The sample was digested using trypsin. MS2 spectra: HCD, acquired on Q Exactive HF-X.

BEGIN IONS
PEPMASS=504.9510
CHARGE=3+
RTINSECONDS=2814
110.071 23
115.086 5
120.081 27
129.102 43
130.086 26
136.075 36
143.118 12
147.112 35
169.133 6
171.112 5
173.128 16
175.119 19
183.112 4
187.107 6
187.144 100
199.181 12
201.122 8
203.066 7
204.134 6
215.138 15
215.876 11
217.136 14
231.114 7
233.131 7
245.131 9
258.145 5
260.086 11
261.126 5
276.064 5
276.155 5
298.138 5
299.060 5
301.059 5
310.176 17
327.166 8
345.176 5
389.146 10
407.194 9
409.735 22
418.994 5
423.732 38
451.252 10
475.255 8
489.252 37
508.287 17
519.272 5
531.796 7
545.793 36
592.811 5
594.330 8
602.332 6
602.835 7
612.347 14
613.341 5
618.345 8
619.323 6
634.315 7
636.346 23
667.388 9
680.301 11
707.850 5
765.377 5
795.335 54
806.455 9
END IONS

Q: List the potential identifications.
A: LGRPTSPHMLIYK (99%)

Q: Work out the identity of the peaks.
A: H immonium (110.071); y1-H2O (129.102); y1-NH3 (130.086); Y immonium (136.075); a2 (143.118); y1 (147.112); b2 (171.112); y2 (310.176); b8^2 (423.732); y7^2 (451.252); b9^2 (489.252); b5-NH3 (508.287); b10^2 (545.793); b6-H2O (594.330); b11^2 (602.332); b11^2 isotope (602.835); b6 (612.347); y5 (667.388)

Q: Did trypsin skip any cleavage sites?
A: No.